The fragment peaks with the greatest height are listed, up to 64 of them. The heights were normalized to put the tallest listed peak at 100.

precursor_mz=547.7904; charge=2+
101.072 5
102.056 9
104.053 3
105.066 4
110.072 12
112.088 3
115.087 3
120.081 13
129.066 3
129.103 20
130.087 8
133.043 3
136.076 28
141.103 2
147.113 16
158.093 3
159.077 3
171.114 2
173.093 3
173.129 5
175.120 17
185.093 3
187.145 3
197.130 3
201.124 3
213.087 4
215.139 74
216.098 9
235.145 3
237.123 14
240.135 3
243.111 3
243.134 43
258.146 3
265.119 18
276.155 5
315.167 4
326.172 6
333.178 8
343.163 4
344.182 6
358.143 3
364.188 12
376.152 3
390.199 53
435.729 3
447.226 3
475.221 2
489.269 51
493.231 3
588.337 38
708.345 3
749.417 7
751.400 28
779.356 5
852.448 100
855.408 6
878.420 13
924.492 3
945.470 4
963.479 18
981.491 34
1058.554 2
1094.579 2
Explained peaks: y1 at 147.113, y2 at 276.155, y3 at 333.178, y4 at 390.199, y5 at 489.269, y6 at 588.337, y7 at 751.400, y8 at 852.448, y9 at 981.491, b2 at 243.134, b3 at 344.182, y1-H2O at 129.103, y1-NH3 at 130.087, y2-H2O at 258.146, y3-H2O at 315.167, y9-H2O at 963.479, b3-H2O at 326.172, a2 at 215.139, parent at 1094.579, int. TY-CO at 237.123, int. TY at 265.119, int. VGGE at 343.163, int. TYV at 364.188, int. ETYV at 493.231, imm E at 102.056, imm Y at 136.076
Ranked matches:
- IETYVVGGEK (99%)
Calculated monoisotopic mass: 1093.5655 Da
Precursor mass error: +0.6 ppm
Intensity explained: 78%
Bond coverage: 9 of 9
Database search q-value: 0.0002
Residues whose order the peaks leave open: none

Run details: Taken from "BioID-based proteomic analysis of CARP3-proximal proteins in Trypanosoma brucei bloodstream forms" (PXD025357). Taxonomy: Trypanosoma brucei. Sample details: material: cells; time: bloodstream form. Protease for the digest: trypsin. The instrument used was Q Exactive. Fragment m/z values are singly charged equivalents where a charge could be assigned, and as recorded otherwise.